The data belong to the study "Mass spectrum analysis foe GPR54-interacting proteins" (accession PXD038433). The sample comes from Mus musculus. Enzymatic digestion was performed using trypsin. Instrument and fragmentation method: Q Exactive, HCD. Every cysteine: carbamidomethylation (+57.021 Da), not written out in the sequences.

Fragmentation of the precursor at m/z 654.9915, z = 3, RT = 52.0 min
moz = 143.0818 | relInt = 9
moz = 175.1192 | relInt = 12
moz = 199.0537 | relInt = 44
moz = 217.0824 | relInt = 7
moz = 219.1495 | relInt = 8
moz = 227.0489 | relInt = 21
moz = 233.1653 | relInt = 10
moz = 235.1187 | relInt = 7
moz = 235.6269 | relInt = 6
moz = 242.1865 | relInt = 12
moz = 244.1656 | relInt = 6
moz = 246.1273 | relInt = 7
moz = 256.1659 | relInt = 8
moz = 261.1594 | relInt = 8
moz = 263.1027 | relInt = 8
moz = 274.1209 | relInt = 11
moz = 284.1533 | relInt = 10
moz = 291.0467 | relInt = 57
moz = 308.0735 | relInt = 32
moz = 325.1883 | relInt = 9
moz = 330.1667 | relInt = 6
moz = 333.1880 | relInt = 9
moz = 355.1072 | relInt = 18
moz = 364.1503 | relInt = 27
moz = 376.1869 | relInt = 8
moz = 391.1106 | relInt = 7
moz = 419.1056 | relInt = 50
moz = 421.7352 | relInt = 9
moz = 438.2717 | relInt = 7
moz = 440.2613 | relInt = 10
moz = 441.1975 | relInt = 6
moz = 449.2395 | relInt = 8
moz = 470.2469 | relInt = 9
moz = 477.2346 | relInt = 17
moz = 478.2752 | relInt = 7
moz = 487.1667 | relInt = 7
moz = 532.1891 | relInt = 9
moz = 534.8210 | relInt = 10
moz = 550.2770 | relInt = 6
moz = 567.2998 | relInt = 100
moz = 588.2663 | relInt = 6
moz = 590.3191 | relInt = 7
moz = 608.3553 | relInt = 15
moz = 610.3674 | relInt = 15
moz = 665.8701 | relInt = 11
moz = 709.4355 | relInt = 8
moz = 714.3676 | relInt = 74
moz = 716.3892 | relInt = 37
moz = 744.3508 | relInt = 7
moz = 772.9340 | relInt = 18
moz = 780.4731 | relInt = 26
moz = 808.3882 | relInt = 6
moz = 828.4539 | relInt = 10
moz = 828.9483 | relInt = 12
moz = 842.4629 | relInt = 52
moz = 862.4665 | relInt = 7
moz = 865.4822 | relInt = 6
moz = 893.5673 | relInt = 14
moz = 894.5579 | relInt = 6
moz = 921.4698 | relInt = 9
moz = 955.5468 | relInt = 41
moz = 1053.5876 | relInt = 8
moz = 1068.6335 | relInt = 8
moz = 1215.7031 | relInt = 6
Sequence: CM(ox)Q(-nh3)LTDFILKFPHSAR, probability 90%
PTMs: oxidation on M2 and ammonia loss on Q3; Elemental formula: C88H135N23O24S2; Calculated mass: 1961.9492 Da; Precursor error: +1.8 ppm; Bond coverage: 13 of 15; Measured neutral mass: 1961.953 Da
Peak identities:
y1 175.1192
int. TD 217.0824
int. FI-CO 233.1653
int. PH 235.1187
y4 2+ 235.6269
int. LK 242.1865
int. FI 261.1594
int. DF 263.1027
y5 2+ 284.1533
b2 308.0735
int. LTD 330.1667
y3 333.1880
b3-CH4SO 355.1072
int. TDF 364.1503
int. DFI 376.1869
a3 391.1106
b3 419.1056
y7 2+ 421.7352
int. Q(-nh3)LTD 441.1975
y4 470.2469
int. LTDF 477.2346
y8 2+ 478.2752
b4 532.1891
y9 2+ 534.8210
y5-NH3 550.2770
y5 567.2998
y10 2+ 608.3553
y11 2+ 665.8701
y6 714.3676
y12 2+ 716.3892
y13 2+ 772.9340
y14 2+ 828.4539
y14 2+ 13C 828.9483
y7 842.4629
y8 955.5468
y9 1068.6335
y10 1215.7031